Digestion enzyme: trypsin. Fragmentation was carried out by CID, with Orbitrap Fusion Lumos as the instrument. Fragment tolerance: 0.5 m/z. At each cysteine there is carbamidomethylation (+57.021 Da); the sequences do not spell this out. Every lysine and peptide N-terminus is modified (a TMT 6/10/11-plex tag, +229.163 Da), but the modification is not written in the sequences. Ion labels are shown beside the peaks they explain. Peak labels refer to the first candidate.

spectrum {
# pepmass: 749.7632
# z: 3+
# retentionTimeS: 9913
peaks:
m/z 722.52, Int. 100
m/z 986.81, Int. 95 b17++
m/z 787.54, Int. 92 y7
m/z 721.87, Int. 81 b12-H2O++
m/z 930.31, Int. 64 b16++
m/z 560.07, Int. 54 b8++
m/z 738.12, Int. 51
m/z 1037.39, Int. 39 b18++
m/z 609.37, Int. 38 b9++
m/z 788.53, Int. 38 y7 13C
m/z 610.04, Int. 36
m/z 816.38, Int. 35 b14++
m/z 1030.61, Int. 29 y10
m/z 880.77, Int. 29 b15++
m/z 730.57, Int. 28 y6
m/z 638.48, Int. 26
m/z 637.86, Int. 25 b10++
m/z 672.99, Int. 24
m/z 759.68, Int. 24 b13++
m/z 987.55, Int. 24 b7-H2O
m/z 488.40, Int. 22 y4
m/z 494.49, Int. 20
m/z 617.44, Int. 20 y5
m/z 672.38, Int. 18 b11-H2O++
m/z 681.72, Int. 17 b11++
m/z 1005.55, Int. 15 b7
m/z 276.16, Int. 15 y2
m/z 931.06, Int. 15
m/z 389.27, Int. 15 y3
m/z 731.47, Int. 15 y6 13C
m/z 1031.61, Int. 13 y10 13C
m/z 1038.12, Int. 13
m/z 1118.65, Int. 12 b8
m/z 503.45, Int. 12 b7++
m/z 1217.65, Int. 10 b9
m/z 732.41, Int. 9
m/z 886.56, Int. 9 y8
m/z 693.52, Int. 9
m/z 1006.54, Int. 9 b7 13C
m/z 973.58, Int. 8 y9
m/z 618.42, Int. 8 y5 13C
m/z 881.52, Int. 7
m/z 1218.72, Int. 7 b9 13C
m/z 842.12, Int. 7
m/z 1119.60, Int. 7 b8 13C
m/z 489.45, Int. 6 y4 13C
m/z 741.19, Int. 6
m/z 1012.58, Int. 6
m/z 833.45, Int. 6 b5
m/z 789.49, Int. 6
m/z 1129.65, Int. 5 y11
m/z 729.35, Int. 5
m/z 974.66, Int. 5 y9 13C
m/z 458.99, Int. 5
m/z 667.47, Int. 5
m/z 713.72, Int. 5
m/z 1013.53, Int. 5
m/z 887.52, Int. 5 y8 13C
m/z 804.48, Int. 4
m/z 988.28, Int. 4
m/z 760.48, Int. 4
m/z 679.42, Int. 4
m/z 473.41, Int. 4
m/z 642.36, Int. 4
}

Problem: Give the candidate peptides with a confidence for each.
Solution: FLDDITALVGSVGLEVITR [very strong, 99%]

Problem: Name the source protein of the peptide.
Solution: Dedicator of cytokinesis protein 6 (DOCK6, Q96HP0), residues 964 to 982.

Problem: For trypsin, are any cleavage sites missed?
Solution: It has none.

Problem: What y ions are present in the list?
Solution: y2, y3, y4, y5, y6, y7, y8, y9, y10 and y11.